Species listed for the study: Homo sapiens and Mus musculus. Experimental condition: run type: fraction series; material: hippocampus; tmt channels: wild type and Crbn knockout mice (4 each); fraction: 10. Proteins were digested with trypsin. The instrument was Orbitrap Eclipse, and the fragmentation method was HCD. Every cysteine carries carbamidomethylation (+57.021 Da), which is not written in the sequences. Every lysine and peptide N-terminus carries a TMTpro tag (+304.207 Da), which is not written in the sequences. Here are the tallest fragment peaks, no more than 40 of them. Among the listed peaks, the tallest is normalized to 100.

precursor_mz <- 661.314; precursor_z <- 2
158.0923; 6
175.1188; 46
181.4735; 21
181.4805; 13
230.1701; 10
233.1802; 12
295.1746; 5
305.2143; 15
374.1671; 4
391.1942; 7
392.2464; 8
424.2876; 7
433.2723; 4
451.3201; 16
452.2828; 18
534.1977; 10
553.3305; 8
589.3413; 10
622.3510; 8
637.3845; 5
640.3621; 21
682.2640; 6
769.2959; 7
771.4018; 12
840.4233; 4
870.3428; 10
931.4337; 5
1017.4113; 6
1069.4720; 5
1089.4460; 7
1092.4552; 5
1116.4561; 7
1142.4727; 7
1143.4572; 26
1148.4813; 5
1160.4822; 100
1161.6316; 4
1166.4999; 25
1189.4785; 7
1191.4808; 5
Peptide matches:
1. FTSMCSER | high, 99%
Chemical formula: C48[13C]7H89N13[15N]2O18S2; Monoisotopic mass: 1320.6127 Da; Matched intensity: 37%; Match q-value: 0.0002; Source protein: Phosphatidylinositol 3,4,5-trisphosphate-dependent Rac exchanger 2 protein (Prex2, Q3LAC4); Protein's organism: Mus musculus; Stretches of unproven order: S6-E7
Assigned peaks:
158.09 y1-NH3
175.12 y1
305.21 cleaved tag
374.17 y3-NH3
391.19 y3
424.29 a1
452.28 b1
534.20 y4-NH3
553.33 b2
622.35 b3-H2O
640.36 b3
682.26 y5
769.30 y6
771.40 b4
870.34 y7
931.43 b5